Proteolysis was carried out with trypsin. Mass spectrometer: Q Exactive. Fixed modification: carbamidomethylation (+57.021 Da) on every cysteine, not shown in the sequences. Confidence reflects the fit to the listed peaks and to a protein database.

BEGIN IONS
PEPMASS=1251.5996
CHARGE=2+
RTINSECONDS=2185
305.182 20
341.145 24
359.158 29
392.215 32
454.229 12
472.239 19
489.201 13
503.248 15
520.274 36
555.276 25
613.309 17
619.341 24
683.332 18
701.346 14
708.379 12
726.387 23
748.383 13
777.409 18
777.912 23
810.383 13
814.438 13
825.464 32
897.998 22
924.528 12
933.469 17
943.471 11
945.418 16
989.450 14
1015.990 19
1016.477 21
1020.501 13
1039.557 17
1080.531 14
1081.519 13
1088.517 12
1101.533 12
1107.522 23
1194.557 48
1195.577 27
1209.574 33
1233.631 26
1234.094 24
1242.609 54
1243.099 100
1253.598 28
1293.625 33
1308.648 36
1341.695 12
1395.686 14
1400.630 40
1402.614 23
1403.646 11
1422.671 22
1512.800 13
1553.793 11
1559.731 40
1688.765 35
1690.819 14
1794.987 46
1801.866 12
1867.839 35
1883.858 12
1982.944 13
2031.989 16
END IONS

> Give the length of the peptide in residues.
23 residues long.

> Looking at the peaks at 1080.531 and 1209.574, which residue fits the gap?
Observed 129.043, residue mass 129.043, matched to glutamate (E).

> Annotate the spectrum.
305.182 [y3]; 392.215 [y4]; 520.274 [y5]; 619.341 [y6]; 748.383 [y7]; 933.469 [y9]; 1020.501 [y10]; 1107.522 [y11]; 1194.557 [y12]; 1293.625 [y13]; 1422.671 [y14]; 1559.731 [y15]; 1688.765 [y16]; 1801.866 [y17]; 1015.990 [y19^2]; 359.158 [b3]; 472.239 [b4]; 701.346 [b6]; 814.438 [b7]; 943.471 [b8]; 1080.531 [b9]; 1209.574 [b10]; 1308.648 [b11]; 1395.686 [b12]; 1883.858 [b17]; 1982.944 [b18]; 503.248 [y5-NH3]; 341.145 [b3-H2O]; 454.229 [b4-H2O]; 555.276 [b5-H2O]; 683.332 [b6-H2O]; 1242.609 [parent-H2O^2]; 1243.099 [parent-NH3^2]

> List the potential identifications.
* ETQITQIEHEVSSSGQEVQSSAK 90%

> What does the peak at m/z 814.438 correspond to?
m/z 814.438 corresponds to b7, i.e. the first 7 residues (ETQITQI), charge 1+.

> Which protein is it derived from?
Keratin, type I cytoskeletal 9 (KRT9, P35527, Homo sapiens), residues 346 to 368.

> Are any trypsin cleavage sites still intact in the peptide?
Missed sites: 0.

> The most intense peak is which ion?
m/z 1243.099: parent-NH3^2, the whole peptide after loss of ammonia.